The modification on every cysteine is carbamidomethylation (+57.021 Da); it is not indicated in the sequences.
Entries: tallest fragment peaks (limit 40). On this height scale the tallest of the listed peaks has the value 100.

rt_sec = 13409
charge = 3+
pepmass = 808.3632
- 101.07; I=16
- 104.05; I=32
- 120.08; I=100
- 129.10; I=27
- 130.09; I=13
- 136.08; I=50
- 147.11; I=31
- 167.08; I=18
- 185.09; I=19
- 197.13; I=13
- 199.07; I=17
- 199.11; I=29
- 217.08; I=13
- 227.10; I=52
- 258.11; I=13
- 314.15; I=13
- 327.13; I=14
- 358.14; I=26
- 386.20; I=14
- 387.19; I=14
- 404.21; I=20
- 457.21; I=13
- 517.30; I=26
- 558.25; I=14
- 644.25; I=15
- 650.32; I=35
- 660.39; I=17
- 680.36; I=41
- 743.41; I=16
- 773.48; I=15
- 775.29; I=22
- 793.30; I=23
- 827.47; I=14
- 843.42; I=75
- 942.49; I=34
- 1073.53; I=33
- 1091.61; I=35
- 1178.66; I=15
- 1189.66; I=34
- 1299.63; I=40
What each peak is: 147.11 is y1 +K; 404.21 is y3 +QE; 517.30 is y4 +I; 680.36 is y5 +Y; 843.42 is y6 +Y; 942.49 is y7 +V; 1073.53 is y8 +M; 1299.63 is y10 +PE; 650.32 is y10++; 217.08 is b2 +ES; 793.30 is b7; 129.10 is y1-H2O; 130.09 is y1-NH3; 386.20 is y3-H2O; 387.19 is y3-NH3; 199.07 is b2-H2O; 644.25 is b6-H2O; 775.29 is b7-H2O; 167.08 is internal PS-H2O; 185.09 is internal PS; 199.11 is internal PE-CO; 227.10 is internal PE; 258.11 is internal EQ; 327.13 is internal YY; 358.14 is internal PEM; 457.21 is internal PEMV; 558.25 is internal PSFPE; 101.07 is Q immonium; 104.05 is M immonium; 120.08 is F immonium; 136.08 is Y immonium
Leading candidate: ESTSEQMPSFPEMVYYIQEK [high, 99%]
Modified residues: none
Elemental formula: C107H159N23O37S2
Calculated mass: 2422.0709 Da
Precursor error: -1.3 ppm
Matched intensity: 84%
Bond coverage: 10 of 19
Protein's organism: Homo sapiens
Observed mass: 2422.068 Da
Residues the ladder does not order: E1-S2, T3-M7, P8-F10, P11-E12, Q18-E19

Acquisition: Source organism: Homo sapiens. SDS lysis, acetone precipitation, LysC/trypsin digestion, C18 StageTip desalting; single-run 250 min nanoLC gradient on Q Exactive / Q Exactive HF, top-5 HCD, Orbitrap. The sample: material: cell line; strain: SKOV3IP1. Protein digestion was performed with trypsin. Fragmented by HCD.